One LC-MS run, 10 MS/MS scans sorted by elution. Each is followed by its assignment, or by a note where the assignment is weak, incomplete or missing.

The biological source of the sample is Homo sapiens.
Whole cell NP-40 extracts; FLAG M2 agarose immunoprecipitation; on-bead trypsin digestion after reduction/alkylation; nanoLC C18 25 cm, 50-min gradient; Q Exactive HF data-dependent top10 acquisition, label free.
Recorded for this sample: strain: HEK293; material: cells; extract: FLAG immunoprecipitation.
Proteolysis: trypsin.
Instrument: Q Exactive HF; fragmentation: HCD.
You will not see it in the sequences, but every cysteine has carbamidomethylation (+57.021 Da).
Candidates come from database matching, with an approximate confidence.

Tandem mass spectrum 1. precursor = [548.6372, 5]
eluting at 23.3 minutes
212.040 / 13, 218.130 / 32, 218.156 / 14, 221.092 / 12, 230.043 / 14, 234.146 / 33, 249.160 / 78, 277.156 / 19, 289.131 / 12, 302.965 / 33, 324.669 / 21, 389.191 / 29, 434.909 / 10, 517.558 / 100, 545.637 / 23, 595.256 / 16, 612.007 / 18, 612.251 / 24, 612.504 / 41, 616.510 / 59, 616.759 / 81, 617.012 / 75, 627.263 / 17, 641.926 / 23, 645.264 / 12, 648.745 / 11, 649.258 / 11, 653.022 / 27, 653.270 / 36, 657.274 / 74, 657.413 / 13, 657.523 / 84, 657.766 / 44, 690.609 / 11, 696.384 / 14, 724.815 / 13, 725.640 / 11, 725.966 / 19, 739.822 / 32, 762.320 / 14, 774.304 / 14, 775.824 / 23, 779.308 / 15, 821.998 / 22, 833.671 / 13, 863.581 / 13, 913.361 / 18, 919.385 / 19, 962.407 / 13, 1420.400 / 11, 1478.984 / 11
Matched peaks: y2 (234.15) | a2 (249.16) | b2 (277.16) | y5^2+ (324.67) | y6^2+ (389.19) | y12^3+ (517.56) | b10^2+ (595.26) | y16^3+ (641.93) | y18^3+ (725.64) | y12^2+ (775.82) | y16^2+ (962.41)
Candidate peptides:
- LYCKNHSGNDERDEEDEERESK (prob. 90%)
Modified residues: only the fixed ones | Intensity explained: 26% | Bond coverage: 7 of 21

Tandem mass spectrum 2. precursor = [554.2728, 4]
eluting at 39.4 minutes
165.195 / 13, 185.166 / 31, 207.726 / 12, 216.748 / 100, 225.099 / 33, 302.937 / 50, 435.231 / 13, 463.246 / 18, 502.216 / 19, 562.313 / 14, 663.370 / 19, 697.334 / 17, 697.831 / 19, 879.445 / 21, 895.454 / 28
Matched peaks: b2 (225.10) | b4 (435.23) | y3 (463.25) | y4 (562.31) | y5 (663.37) | y12^2+ (697.33) | y12^2+ 13C (697.83) | y7 (879.45)
Candidate peptides:
- HSPIKEEPCGSLSETVCKR (prob. 90%)
Modified residues: only the fixed ones | Intensity explained: 38% | Bond coverage: 7 of 18

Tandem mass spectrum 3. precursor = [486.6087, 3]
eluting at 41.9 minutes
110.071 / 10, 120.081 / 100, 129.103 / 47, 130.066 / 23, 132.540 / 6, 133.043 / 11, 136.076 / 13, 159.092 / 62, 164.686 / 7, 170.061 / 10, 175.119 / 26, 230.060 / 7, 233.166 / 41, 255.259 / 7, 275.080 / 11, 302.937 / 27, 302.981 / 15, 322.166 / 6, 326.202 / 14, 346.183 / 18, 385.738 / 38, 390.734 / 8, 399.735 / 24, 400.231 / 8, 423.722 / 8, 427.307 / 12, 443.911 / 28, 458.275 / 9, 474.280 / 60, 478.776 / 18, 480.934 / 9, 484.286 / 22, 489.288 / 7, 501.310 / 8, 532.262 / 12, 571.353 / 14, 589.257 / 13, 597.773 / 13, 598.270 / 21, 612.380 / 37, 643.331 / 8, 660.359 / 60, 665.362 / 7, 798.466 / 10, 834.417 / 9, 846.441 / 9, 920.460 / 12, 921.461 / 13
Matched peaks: y1-18 (129.10) | immonium W (159.09) | y5-17^2+ (322.17) | b6-18^2+ (390.73) | b6^2+ (399.74) | y3-17 (400.23) | y6^2+ (423.72) | y4 (474.28) | parent-17^3+ (480.93) | b4 (484.29) | b5 (612.38) | y5-17 (643.33) | y5 (660.36) | b6 (798.47) | y6 (846.44)
Candidate peptides:
- LRVDKWWGNRK (prob. 90%)
Modified residues: none | Intensity explained: 39% | Bond coverage: 4 of 10

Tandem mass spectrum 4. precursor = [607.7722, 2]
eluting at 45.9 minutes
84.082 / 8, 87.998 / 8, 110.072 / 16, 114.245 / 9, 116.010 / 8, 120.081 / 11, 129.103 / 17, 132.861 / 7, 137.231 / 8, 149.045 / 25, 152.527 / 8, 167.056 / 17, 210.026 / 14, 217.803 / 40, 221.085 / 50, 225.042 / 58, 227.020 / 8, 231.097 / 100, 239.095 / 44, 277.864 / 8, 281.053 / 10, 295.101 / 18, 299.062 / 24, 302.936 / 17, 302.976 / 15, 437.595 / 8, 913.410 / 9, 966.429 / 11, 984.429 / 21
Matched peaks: immonium H (110.07) | y2 (231.10) | b8 (913.41) | b9-18 (966.43) | b9 (984.43)
Candidate peptides:
- MEIHTVSDAPD (prob. 60%)

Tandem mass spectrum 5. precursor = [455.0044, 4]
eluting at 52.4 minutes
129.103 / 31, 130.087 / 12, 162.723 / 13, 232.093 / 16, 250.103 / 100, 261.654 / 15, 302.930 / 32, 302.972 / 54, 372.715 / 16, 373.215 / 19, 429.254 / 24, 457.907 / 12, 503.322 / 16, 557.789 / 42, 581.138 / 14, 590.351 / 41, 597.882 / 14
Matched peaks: y1-18 (129.10) | y1-17 (130.09) | y4 (503.32) | b9^2+ (557.79) | y5 (590.35)
Candidate peptides:
- MRKENIINDLSDKLK (prob. 60%)

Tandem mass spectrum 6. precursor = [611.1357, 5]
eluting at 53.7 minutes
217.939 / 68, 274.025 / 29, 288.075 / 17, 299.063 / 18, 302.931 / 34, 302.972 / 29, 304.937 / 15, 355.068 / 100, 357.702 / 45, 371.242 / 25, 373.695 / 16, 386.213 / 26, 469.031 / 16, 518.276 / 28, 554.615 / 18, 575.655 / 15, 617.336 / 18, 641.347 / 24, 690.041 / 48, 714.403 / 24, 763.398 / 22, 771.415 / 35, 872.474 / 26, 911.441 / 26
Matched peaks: y6^2+ (357.70) | y3 (371.24) | y7^2+ (386.21) | y4 (518.28) | y5 (617.34) | y6 (714.40) | b15^2+ (763.40) | y7 (771.42) | y8 (872.47)
Candidate peptides:
- KPSAPKKGDSSAEELKLATQLTGPVM[Oxidation]PVR (prob. 90%)
Modified residues: oxidation on M26 | Intensity explained: 35% | Bond coverage: 7 of 28

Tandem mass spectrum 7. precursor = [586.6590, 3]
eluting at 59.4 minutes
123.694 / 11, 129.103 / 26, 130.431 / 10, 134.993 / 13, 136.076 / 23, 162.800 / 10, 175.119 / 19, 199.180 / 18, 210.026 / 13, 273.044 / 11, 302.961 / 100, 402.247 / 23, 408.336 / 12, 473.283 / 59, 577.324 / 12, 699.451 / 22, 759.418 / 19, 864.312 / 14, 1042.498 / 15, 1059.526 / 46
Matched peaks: y1 (175.12) | y3 (402.25) | y4 (473.28) | y6 (699.45) | b6 (759.42) | b9-17 (1042.50) | b9 (1059.53)
Candidate peptides:
- LQFRDVNGELIAVQR (prob. 90%)
Modified residues: none | Intensity explained: 43% | Bond coverage: 5 of 14

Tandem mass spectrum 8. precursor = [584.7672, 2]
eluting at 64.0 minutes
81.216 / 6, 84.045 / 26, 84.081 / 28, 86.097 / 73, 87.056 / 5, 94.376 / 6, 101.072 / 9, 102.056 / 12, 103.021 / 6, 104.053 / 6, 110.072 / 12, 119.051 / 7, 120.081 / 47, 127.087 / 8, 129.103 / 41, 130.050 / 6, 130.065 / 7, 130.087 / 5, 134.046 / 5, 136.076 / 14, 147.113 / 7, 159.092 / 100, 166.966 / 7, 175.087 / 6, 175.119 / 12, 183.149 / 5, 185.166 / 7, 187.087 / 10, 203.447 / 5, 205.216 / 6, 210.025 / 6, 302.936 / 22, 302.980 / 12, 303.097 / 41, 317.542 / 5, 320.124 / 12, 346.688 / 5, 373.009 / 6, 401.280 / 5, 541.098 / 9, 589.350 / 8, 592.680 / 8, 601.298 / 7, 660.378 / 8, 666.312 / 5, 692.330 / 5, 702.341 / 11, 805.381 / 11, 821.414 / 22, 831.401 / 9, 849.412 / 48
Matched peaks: immonium E-18 (84.05) | immonium L/I (86.10) | a1 (102.06) | immonium F (120.08) | y1 (134.05) | immonium W (159.09) | y2 (320.12) | b5 (601.30) | b6 (702.34) | a7 (821.41) | b7-18 (831.40) | b7 (849.41)
Candidate peptides:
- ESRLDTFWD (prob. 98%)
Modified residues: none | Intensity explained: 49% | Bond coverage: 4 of 8

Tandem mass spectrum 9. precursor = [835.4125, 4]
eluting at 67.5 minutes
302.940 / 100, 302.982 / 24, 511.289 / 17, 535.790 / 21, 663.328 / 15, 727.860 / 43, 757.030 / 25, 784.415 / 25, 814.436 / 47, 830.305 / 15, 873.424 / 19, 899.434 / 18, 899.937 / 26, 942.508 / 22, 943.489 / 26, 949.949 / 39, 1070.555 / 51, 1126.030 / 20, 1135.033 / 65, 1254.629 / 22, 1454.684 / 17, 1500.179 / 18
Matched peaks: b9^2+ (535.79) | y14^2+ (727.86) | y21^3+ (757.03) | y15^2+ (784.42) | b7 (814.44) | y17^2+ (899.43) | y17^2+ 13C (899.94) | b8 (942.51) | y18^2+ (949.95) | b9 (1070.56) | y21-18^2+ (1126.03) | y21^2+ (1135.03) | b11 (1254.63)
Candidate peptides:
- RSLLQSEQQPSWTDDLPLCHLSGVGSASNR (prob. 90%)
Modified residues: only the fixed ones | Intensity explained: 63% | Bond coverage: 8 of 29

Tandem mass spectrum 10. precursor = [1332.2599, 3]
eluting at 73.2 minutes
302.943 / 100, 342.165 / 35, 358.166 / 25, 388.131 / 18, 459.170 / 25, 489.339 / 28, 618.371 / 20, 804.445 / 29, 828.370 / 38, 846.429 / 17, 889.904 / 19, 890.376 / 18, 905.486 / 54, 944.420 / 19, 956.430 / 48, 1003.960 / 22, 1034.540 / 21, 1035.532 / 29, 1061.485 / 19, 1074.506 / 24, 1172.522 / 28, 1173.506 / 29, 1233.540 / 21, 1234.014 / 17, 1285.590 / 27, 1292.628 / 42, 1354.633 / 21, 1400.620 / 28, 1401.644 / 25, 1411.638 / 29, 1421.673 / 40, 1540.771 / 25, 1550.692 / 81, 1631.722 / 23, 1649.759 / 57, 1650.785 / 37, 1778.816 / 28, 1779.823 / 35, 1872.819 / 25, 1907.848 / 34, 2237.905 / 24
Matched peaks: internal DLDD (459.17) | y4 (489.34) | y5 (618.37) | y7 (804.45) | y15^2+ (889.90) | y8 (905.49) | b16^2+ (944.42) | y9 (1034.54) | b20^2+ (1173.51) | y11 (1292.63) | y12 (1421.67) | y14 (1649.76) | y15 (1778.82) | y15 13C (1779.82)
Candidate peptides:
- MADIDNK[Acetyl]EQSELDQDLDDVEEVEEEETGEETKLK (prob. 85%)
Modified residues: acetylation on K7 | Intensity explained: 35% | Bond coverage: 10 of 33